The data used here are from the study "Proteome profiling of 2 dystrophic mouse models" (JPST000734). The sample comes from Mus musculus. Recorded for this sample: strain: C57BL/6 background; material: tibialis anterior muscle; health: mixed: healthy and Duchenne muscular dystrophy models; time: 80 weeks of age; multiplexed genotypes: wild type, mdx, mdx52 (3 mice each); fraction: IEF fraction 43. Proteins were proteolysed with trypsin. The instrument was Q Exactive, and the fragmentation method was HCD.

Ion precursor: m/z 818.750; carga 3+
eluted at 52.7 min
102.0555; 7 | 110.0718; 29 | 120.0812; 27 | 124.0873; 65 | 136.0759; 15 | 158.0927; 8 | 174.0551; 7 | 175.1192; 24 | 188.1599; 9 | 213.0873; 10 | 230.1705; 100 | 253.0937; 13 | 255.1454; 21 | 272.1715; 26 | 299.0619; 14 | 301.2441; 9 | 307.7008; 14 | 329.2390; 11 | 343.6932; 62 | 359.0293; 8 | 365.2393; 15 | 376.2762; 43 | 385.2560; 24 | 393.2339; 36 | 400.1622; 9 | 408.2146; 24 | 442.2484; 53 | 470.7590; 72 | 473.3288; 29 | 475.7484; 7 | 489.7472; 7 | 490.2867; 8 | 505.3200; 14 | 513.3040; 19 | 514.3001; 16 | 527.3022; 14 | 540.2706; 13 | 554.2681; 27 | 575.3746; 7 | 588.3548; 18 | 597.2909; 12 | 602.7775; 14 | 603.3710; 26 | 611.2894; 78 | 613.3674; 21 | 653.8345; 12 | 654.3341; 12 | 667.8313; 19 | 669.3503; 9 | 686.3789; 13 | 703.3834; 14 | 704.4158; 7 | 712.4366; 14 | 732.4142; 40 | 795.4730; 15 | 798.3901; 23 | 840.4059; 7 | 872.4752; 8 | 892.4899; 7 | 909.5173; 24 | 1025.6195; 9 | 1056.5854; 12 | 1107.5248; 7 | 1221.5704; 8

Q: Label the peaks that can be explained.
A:
y_1 175.1192
y_2 272.1715
y_3 385.2560
y_4 514.3001
y_5 613.3674
y_6 712.4366
b_4 686.3789
b_4 2+ 343.6932
b_5 2+ 408.2146
b_6 2+ 489.7472
b_7 1107.5248
b_7 2+ 554.2681
b_8 1221.5704
b_8 2+ 611.2894
b_9 2+ 667.8313
b_11 2+ 798.3901
y_1-NH3 158.0927
y_2-NH3 255.1454
y_7-CH4SO 795.4730
y_8-CH4SO 909.5173
y_9-CH4SO 1056.5854
b_4-NH3 669.3503
b_8-NH3 2+ 602.7775
immonium E 102.0555
immonium F 120.0812
immonium Y 136.0759
whole tag 230.1705

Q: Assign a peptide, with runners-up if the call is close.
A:
* (tmt)-ARNDEYENLFNM(ox)VVEIPR	almost certain

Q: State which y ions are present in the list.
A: y1, y2, y3, y4, y5 and y6.

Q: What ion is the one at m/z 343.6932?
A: The ion at m/z 343.6932 is b_4 2+, corresponding to the first 4 residues (ARND), charge 2+.